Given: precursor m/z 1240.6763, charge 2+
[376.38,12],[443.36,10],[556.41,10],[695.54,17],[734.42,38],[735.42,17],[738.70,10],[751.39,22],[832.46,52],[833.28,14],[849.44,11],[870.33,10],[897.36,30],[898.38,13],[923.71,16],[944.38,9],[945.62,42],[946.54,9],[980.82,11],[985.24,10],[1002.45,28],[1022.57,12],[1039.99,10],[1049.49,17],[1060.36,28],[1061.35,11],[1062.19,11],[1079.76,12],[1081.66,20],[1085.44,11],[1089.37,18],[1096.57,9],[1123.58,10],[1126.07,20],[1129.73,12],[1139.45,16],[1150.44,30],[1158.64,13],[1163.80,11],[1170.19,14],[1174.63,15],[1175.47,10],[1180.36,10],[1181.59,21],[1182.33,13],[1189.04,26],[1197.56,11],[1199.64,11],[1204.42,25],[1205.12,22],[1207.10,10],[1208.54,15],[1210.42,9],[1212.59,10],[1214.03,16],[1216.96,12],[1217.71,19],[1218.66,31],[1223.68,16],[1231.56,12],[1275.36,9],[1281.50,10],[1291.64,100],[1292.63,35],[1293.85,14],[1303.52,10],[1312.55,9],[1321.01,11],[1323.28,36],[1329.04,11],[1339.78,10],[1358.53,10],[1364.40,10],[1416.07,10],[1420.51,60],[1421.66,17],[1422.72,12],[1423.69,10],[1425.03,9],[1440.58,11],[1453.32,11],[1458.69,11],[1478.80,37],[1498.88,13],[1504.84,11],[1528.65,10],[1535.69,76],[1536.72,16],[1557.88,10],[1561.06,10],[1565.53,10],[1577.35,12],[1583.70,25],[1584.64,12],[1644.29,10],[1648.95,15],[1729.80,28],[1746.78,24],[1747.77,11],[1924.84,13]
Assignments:
751.39 → y(4)
1022.57 → y(7)
1478.80 → y(11)
1535.69 → y(12)
1648.95 → y(13)
1924.84 → y(15)
443.36 → b(2)
556.41 → b(3)
832.46 → b(5)
945.62 → b(6)
1002.45 → b(7)
1458.69 → b(11)
1557.88 → b(12)
1729.80 → b(14)
734.42 → y(4)-NH3
849.44 → y(5)-NH3
1081.66 → b(8)-H2O
1312.55 → b(10)-NH3
1231.56 → parent-H2O^2
735.42 → y(4)-NH3 M+1
833.28 → b(5) M+1
946.54 → b(6) M+1
1536.72 → y(12) M+1
Best match: [TMT6plex]-NVIFEIGPTEEVGDFEVK[TMT6plex]
Probability correct: 0.99
PTMs: a TMT 6/10/11-plex tag on the N-terminus and a TMT 6/10/11-plex tag on K18; Molecular formula: C108[13C]8H180N22[15N]2O35; Calculated mass: 2479.3252 Da; Intensity explained: 29%; Bonds covered: 8 of 17; Organism: Mus musculus

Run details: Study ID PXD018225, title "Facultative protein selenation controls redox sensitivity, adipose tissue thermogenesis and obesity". Sample species: Mus musculus. Protease: trypsin. Precursors were fragmented using CID; instrument: LTQ Orbitrap Velos. Fragments were measured at unit resolution, so match them within 0.5 m/z.